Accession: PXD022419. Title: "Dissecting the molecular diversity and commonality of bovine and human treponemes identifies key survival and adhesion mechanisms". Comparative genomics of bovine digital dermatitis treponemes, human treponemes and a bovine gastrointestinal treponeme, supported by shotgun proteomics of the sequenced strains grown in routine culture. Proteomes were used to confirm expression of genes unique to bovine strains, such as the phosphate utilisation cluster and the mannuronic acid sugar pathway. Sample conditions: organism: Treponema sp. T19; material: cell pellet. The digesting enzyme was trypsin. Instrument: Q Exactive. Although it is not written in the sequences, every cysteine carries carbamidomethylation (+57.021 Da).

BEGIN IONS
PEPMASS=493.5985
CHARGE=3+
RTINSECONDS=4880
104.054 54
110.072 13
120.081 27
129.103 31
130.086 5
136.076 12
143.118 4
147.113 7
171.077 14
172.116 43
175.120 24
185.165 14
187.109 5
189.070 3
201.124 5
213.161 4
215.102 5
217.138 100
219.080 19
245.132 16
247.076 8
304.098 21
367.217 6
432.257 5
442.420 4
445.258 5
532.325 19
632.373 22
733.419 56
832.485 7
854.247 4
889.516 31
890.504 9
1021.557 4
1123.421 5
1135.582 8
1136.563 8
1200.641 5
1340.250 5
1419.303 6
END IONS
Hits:
#1 MLVDMGVTSLKER: 99%
Mods: none
Theoretical neutral mass: 1477.7633 Da
Intensity explained: 65%
Cleavages seen: 8 of 12
Neutral mass: 1477.774 Da
Fragment annotation: {"175.120": "y1", "432.257": "y3", "632.373": "y5", "733.419": "y6", "367.217": "y6^2", "832.485": "y7", "889.516": "y8", "445.258": "y8^2", "1135.582": "y10", "245.132": "b2", "217.138": "a2", "185.165": "int. LV-CO", "187.109": "int. VD-CO", "189.070": "int. MG", "201.124": "int. VT", "213.161": "int. LV", "215.102": "int. VD", "219.080": "int. DM-CO", "247.076": "int. DM", "304.098": "int. DMG", "104.054": "M immonium"}